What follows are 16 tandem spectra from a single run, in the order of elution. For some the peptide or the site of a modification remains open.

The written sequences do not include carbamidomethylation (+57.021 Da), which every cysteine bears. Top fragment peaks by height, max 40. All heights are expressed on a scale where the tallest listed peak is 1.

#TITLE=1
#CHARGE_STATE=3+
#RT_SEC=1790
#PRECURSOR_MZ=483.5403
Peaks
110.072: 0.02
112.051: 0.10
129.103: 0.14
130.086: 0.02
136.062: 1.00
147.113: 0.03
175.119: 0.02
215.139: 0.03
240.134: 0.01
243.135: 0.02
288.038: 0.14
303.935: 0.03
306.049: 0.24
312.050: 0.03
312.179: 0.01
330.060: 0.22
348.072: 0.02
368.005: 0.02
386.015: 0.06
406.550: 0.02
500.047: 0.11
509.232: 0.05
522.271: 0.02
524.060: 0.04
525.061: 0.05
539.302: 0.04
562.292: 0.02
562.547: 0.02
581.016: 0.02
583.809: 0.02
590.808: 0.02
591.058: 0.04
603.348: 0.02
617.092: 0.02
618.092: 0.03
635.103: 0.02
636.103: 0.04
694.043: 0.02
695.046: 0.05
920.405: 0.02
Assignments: 110.07 = imm. H, 175.12 = y1, 509.23 = y8 2+, 920.41 = y7
Proposed peptide: ACEAPPTCHSYR
Estimated probability: 90%
Other possibilities: none in contention
Calculated mass: 1447.5973 Da
Error: +1.2 ppm
Protein match: Thrombospondin type-1 domain-containing protein 7A (Thsd7a, Q69ZU6)
Order not shown by the fragments: A1-A4, P6-Y11

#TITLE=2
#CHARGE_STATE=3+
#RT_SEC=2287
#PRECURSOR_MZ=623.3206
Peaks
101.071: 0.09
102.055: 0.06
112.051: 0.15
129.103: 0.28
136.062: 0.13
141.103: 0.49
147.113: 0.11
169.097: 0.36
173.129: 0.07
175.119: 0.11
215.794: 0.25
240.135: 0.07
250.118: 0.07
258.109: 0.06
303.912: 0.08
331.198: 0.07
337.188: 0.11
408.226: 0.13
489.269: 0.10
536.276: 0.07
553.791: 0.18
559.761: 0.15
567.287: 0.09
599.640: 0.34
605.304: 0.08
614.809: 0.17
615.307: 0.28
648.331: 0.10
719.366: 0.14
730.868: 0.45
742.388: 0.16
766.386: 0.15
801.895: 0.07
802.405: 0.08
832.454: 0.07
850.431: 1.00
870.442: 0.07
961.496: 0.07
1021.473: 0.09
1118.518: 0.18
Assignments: 102.06 = imm. E, 141.10 = a2, 169.10 = b2, 175.12 = y1, 240.14 = int. PAA, 258.11 = int. AAD, 337.19 = b4, 408.23 = b5, 489.27 = y10 2+, 553.79 = y11 2+, 567.29 = y18 3+, 599.64 = y19 3+, 730.87 = y15 2+, 766.39 = y16 2+, 850.43 = y18 2+
Proposed peptide: APPAAPAADEPGSPGGPPRR
Estimated probability: 90%
Other possibilities: none in contention
Calculated mass: 1866.9337 Da
Error: +3.4 ppm
Protein match: Isoform 2 of NHS-like protein 3 (Nhsl3, A2A7S8-2)
Order not shown by the fragments: P3-A4, P6-D9, P11-R19

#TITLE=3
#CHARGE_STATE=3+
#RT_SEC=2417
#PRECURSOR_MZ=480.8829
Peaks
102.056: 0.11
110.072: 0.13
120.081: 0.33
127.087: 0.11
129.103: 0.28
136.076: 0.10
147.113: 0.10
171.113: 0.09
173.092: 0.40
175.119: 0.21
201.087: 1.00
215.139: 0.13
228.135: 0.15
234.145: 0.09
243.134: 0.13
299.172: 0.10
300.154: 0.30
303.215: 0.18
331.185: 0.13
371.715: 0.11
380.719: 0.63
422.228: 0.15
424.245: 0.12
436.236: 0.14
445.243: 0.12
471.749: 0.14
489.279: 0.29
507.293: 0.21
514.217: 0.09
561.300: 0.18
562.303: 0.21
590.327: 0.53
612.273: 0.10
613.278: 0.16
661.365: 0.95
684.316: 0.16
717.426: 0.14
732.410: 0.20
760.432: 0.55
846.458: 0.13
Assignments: 110.07 = imm. H, 129.10 = y1-H2O, 147.11 = y1, 514.22 = y8 2+
Proposed peptide: VWQPHSCMMHK
Estimated probability: 60%
Other possibilities: something else (40%)

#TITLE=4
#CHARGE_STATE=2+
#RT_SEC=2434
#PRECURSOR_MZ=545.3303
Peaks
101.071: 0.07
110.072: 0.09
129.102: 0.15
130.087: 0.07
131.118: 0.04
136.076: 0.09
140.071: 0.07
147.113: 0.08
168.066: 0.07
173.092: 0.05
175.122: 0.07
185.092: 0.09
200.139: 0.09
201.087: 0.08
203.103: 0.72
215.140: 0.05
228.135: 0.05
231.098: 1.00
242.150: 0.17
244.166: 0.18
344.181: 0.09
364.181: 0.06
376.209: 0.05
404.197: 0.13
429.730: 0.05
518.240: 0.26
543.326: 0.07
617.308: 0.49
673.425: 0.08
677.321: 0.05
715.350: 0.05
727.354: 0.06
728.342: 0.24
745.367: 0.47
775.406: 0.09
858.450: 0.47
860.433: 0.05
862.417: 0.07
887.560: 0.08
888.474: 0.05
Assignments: 129.10 = y1-H2O, 130.09 = y1-NH3, 147.11 = y1, 185.09 = b2-H2O, 203.10 = b2, 673.43 = y6, 887.56 = y8
Proposed peptide: TTTIAVEVKK
Estimated probability: 90%
Other possibilities: none in contention
Calculated mass: 1088.6441 Da
Error: +1.8 ppm
Protein match: Vigilin (Hdlbp, Q8VDJ3)
Order not shown by the fragments: T3-I4, A5-K9

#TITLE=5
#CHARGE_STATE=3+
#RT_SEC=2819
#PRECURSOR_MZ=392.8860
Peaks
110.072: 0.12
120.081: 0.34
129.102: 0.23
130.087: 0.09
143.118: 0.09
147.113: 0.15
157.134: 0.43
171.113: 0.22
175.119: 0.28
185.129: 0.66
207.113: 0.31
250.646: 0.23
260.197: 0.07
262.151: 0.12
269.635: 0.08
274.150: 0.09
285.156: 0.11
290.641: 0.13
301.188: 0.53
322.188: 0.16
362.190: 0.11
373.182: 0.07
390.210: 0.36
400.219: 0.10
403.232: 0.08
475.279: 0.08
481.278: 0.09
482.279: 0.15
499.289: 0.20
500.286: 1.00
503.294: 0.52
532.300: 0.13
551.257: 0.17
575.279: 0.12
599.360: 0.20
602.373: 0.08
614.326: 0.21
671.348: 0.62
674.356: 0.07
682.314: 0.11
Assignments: 175.12 = y1, 262.15 = y2, 373.18 = y3-NH3, 390.21 = y3, 503.29 = y4, 674.36 = b6
Proposed peptide: MKDSLVLQSR
Estimated probability: 99%
Other possibilities: none in contention
Calculated mass: 1175.6332 Da
Error: +2.5 ppm
Protein match: Probable cytosolic iron-sulfur protein assembly protein CIAO1 (Ciao1, Q99KN2)
Order not shown by the fragments: M1-V6

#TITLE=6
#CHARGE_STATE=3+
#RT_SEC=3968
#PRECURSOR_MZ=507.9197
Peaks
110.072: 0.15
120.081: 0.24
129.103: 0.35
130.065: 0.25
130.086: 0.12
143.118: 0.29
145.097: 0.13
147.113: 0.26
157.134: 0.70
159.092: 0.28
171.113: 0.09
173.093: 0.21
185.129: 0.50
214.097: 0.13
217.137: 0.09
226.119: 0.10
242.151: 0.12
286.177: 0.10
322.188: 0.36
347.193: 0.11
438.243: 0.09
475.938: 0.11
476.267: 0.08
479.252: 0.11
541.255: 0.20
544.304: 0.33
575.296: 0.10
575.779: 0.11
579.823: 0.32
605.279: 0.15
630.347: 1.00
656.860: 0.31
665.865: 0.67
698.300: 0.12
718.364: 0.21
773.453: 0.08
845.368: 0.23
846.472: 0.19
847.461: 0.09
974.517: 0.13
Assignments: 110.07 = imm. H, 129.10 = y1-H2O, 130.09 = y1-NH3, 147.11 = y1, 159.09 = imm. W, 541.26 = y4, 575.30 = y10 2+
Proposed peptide: WWTSGILHPHCK
Estimated probability: 90%
Other possibilities: none in contention
Calculated mass: 1520.7347 Da
Error: +1.7 ppm
Protein match: Acyl-Coenzyme A dehydrogenase family, member 12 (Acad12, D3Z7X0)
Order not shown by the fragments: T3-H8, P9-C11

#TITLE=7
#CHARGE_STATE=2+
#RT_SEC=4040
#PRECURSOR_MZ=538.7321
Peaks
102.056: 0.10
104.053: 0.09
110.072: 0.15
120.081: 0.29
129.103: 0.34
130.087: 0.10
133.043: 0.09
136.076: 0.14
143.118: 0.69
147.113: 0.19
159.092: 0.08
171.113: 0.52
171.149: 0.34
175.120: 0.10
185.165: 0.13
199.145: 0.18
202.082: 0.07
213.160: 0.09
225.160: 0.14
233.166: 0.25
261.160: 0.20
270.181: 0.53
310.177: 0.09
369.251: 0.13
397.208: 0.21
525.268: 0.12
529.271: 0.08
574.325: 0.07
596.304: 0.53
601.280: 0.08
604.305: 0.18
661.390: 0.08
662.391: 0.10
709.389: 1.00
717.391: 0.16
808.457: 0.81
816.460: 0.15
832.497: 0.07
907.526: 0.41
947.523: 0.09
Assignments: 102.06 = imm. E, 120.08 = imm. F, 129.10 = y1-H2O, 130.09 = y1-NH3, 133.04 = a1, 147.11 = y1, 601.28 = y4
Proposed peptide: CSEVFCFK
Estimated probability: 90%
Other possibilities: none in contention
Calculated mass: 1075.4467 Da
Error: +2.7 ppm
Protein match: E3 ubiquitin-protein ligase ARIH2 (Arih2, Q9Z1K6)
Order not shown by the fragments: C1-V4, F5-F7
Probable co-eluting peptide: GIVVLAQSYK [z=2] - 171.11 = b2, 270.18 = b3, 310.18 = y2, 369.25 = b4, 397.21 = y3, 525.27 = y4, 596.30 = y5, 709.39 = y6, 808.46 = y7, 907.53 = y8

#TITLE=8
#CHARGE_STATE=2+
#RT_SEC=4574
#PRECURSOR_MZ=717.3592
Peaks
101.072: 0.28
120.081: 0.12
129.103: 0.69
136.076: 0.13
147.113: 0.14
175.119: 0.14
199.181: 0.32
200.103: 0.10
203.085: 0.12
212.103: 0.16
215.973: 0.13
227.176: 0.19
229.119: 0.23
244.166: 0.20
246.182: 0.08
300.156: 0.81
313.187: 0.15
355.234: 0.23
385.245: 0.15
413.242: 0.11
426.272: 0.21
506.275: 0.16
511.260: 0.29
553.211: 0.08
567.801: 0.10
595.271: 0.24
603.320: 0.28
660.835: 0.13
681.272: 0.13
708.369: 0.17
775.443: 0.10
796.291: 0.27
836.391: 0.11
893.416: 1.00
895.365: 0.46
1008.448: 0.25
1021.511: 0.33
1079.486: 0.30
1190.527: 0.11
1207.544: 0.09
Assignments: 101.07 = imm. Q, 129.10 = y1-H2O, 147.11 = y1, 199.18 = a2, 227.18 = b2, 313.19 = int. LQA, 355.23 = b3, 426.27 = b4, 553.21 = y4, 595.27 = y10-H2O 2+, 681.27 = y5, 796.29 = y6, 895.37 = y7, 1008.45 = y8, 1079.49 = y9, 1190.53 = y10-NH3, 1207.54 = y10
Proposed peptide: LLQAIVDQCMDK
Estimated probability: 99%
Other possibilities: none in contention
Calculated mass: 1432.7054 Da
Error: -1.1 ppm
Protein match: Serine palmitoyltransferase 1 (Sptlc1, O35704)
Order not shown by the fragments: C9-D11

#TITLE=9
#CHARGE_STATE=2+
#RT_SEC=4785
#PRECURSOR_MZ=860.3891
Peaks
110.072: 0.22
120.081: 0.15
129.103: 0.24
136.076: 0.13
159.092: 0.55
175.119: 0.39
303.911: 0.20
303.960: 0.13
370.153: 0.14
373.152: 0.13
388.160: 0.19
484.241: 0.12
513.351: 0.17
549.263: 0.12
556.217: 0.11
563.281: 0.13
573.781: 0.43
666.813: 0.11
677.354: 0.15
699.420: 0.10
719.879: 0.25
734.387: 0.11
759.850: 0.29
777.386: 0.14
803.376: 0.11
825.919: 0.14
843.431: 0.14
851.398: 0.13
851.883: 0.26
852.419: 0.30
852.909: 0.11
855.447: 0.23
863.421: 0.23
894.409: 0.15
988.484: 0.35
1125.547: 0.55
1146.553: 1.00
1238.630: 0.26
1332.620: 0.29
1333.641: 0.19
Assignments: 159.09 = imm. W, 175.12 = y1, 370.15 = b3-H2O, 373.15 = int. WGE, 388.16 = b3, 549.26 = y4, 556.22 = b5-H2O, 573.78 = y9 2+, 666.81 = y11 2+, 677.35 = y5, 759.85 = y12 2+, 803.38 = y13 2+, 851.88 = p-NH3 2+, 863.42 = y7, 1146.55 = y9, 1332.62 = y11
Proposed peptide: NSWGEPWGEKGWMR
Estimated probability: 99%
Other possibilities: none in contention
Calculated mass: 1718.7624 Da
Error: +0.7 ppm
Protein match: Cathepsin Z (Ctsz, Q9WUU7)
Order not shown by the fragments: G4-E5, P6-W7, G8-E9, G11-M13

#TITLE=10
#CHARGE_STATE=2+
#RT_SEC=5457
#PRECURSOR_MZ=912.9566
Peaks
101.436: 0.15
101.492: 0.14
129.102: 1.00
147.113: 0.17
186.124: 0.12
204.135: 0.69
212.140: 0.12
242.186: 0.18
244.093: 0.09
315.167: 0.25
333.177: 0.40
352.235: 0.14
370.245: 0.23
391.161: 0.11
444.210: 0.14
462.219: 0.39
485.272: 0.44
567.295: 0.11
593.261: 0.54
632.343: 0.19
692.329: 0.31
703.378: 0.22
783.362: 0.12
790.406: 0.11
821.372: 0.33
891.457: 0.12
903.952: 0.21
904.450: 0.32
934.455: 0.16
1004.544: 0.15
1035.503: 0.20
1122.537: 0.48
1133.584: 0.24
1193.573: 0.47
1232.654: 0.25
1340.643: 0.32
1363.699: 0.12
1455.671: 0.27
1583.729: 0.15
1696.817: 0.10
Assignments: 129.10 = y1-H2O, 147.11 = y1, 186.12 = y2-H2O, 204.14 = y2, 242.19 = b2, 244.09 = int. QD, 315.17 = y3-H2O, 333.18 = y3, 352.24 = b3-H2O, 370.25 = b3, 391.16 = int. QDF, 444.21 = y4-H2O, 462.22 = y4, 485.27 = b4, 567.30 = b10 2+, 593.26 = y5, 632.34 = b5, 692.33 = y6, 703.38 = b6, 783.36 = y14-H2O 2+, 790.41 = b7, 821.37 = y7, 891.46 = b8, 903.95 = p-H2O 2+, 904.45 = p-NH3 2+, 934.46 = y8, 1004.54 = b9, 1035.50 = y9, 1122.54 = y10, 1133.58 = b10, 1193.57 = y11, 1232.65 = b11, 1340.64 = y12, 1363.70 = b12, 1455.67 = y13, 1583.73 = y14, 1696.82 = y15
Proposed peptide: KLQDFASTIEVMEEGK
Estimated probability: 99%
Other possibilities: none in contention
Calculated mass: 1823.8975 Da
Error: +0.6 ppm
Protein match: Myosin-11 (Myh11, O08638)
Order not shown by the fragments: none

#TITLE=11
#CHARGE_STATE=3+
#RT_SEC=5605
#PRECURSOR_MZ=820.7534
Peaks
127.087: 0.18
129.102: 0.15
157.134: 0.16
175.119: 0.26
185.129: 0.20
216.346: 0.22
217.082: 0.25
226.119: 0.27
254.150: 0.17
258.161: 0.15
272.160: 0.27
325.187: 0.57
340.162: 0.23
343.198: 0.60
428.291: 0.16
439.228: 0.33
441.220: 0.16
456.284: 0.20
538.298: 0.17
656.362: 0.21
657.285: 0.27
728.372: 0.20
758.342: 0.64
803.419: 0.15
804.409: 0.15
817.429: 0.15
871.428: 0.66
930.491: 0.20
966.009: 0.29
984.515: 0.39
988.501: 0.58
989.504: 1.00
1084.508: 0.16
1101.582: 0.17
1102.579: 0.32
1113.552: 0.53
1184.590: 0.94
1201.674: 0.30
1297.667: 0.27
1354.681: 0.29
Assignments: 175.12 = y1, 217.08 = b2, 930.49 = y17 2+, 966.01 = y18 2+
Proposed peptide: SEAELATALSDKQGLETEVAELR
Estimated probability: 60%
Other possibilities: something else (40%)

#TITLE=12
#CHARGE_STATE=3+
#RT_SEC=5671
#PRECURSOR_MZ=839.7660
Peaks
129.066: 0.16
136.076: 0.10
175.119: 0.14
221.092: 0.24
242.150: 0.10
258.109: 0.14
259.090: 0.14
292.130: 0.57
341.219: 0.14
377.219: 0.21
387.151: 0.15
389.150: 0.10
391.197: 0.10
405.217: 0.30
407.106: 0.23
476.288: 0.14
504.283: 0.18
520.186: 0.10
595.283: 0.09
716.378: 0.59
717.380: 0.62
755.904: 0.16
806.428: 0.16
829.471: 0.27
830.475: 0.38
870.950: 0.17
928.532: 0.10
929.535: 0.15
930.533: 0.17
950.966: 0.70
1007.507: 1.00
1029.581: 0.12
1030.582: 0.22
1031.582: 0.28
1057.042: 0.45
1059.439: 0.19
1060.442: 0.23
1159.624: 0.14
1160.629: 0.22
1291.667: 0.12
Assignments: 136.08 = imm. Y, 175.12 = y1, 221.09 = b2, 242.15 = int. QI, 292.13 = b3, 341.22 = int. GALV, 377.22 = a4, 405.22 = b4, 476.29 = a5, 504.28 = b5, 755.90 = y13 2+, 806.43 = y14 2+, 870.95 = y15 2+, 950.97 = y16 2+, 1057.04 = y18 2+
Proposed peptide: YGALVICETPEQIANLEEVGRR
Estimated probability: 90%
Other possibilities: none in contention
Calculated mass: 2516.2693 Da
Error: +2.7 ppm
Protein match: Elongation factor Ts, mitochondrial (Tsfm, Q9CZR8)
Order not shown by the fragments: Y1-G2, P10-R21
Probable co-eluting peptide: GAEEMETVIPVDVMR [z=2] - 129.07 = b2, 258.11 = b3, 387.15 = b4, 716.38 = y6, 928.53 = y8, 1029.58 = y9

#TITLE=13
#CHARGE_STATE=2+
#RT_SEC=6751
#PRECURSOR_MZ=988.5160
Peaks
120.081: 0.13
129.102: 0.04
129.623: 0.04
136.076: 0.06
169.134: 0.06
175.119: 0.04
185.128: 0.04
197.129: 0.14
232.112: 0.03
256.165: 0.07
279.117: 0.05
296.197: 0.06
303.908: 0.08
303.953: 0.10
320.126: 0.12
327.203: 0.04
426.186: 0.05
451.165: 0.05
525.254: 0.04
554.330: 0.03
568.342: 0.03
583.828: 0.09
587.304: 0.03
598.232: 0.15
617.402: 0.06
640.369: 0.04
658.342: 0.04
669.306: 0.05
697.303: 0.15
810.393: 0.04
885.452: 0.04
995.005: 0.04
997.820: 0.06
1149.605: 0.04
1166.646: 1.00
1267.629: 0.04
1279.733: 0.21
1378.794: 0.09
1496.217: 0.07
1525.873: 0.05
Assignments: 120.08 = imm. F, 175.12 = y1, 185.13 = int. AL, 279.12 = int. FM, 320.13 = b3, 426.19 = int. FMF, 451.17 = b4, 525.25 = int. FMFV, 583.83 = y10 2+, 587.30 = y4, 598.23 = b5, 640.37 = y11 2+, 658.34 = y5, 669.31 = a6, 697.30 = b6, 810.39 = b7, 1149.61 = y10-NH3, 1166.65 = y10, 1279.73 = y11, 1378.79 = y12, 1525.87 = y13
Proposed peptide: GDFMFVIPALQVAHFQR
Estimated probability: 99%
Other possibilities: none in contention
Calculated mass: 1975.0138 Da
Error: +1.8 ppm
Order not shown by the fragments: G1-F3, P8-V12, H14-Q16

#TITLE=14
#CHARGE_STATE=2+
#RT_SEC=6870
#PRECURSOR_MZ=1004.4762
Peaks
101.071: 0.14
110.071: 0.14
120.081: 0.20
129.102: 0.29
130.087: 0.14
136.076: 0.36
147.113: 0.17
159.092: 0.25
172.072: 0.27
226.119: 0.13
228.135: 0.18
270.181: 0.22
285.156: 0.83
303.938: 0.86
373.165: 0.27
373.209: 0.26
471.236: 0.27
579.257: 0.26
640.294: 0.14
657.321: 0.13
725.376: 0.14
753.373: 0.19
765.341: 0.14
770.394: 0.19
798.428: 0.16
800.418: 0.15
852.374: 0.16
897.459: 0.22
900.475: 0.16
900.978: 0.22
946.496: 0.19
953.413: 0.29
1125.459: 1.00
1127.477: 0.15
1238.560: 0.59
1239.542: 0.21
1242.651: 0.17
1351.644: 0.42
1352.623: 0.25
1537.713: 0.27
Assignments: 129.10 = y1-H2O, 130.09 = y1-NH3, 147.11 = y1, 159.09 = imm. W, 172.07 = b2, 285.16 = b3, 373.17 = int. WW, 471.24 = b4, 579.26 = y6, 640.29 = b5-NH3, 657.32 = b5, 753.37 = b6-NH3, 765.34 = y7, 770.39 = b6, 852.37 = y8, 953.41 = y9, 1125.46 = y11, 1238.56 = y12, 1351.64 = y13, 1537.71 = y14
Proposed peptide: NGIWWLIGDTSWGSGCAK
Estimated probability: 99%
Other possibilities: none in contention
Calculated mass: 2006.9309 Da
Error: +3.5 ppm
Protein match: Transmembrane protease serine 2 (Tmprss2, Q9JIQ8)
Order not shown by the fragments: N1-G2, G8-D9, G13-A17

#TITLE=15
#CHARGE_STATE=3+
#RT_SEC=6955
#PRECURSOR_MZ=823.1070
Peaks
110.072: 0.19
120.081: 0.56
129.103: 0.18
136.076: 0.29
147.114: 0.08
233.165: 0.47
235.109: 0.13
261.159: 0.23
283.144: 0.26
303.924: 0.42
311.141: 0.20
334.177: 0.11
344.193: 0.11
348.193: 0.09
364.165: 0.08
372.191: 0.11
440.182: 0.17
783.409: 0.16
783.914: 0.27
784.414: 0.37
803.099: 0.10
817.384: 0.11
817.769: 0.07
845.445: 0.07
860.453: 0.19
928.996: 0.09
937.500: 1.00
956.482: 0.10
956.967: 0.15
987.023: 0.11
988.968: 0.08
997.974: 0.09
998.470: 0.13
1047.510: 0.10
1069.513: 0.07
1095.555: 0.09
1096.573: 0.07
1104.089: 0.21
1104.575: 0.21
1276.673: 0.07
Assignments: 120.08 = imm. F, 129.10 = y1-H2O, 147.11 = y1, 233.17 = a2, 235.11 = int. FS, 261.16 = b2, 334.18 = int. SFV, 348.19 = b3, 845.45 = y14 2+, 929.00 = y16-NH3 2+, 937.50 = y16 2+, 987.02 = y17 2+, 1095.56 = b19-H2O 2+, 1104.09 = y19 2+, 1104.58 = b19 2+, 1276.67 = y11
Proposed peptide: LFSFVPSWNLTCKDSLLQALK
Estimated probability: 90%
Other possibilities: none in contention
Calculated mass: 2466.2981 Da
Error: +0.4 ppm
Protein match: Apoptosis-associated speck-like protein containing a CARD (Pycard, Q9EPB4)
Order not shown by the fragments: L1-F2, P6-S7, W8-L10, T11-A19

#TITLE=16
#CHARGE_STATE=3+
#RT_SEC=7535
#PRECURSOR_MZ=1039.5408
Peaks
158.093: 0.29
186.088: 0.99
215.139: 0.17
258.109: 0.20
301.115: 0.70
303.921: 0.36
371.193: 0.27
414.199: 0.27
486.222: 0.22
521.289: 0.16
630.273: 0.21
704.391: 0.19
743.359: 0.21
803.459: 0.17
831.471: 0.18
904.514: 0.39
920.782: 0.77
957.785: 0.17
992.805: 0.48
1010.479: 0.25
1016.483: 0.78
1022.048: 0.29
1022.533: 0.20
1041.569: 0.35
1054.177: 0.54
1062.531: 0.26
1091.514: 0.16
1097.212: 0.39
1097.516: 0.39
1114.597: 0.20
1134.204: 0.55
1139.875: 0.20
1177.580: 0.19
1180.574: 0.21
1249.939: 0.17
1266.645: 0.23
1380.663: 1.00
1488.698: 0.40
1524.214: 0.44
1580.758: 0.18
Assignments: 215.14 = a2, 371.19 = b3, 486.22 = b4, 831.47 = y7, 1022.05 = y18 2+, 1266.65 = y23 2+
Proposed peptide: LEQDVFSALAGQGQIYVHLTDGIWSQIK
Estimated probability: 60%
Other possibilities: something else (40%)

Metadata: Species sampled: Mus musculus. Experimental condition: genotype: wild type; health: healthy. Enzyme: trypsin. MS2 spectra: HCD, acquired on Q Exactive HF-X.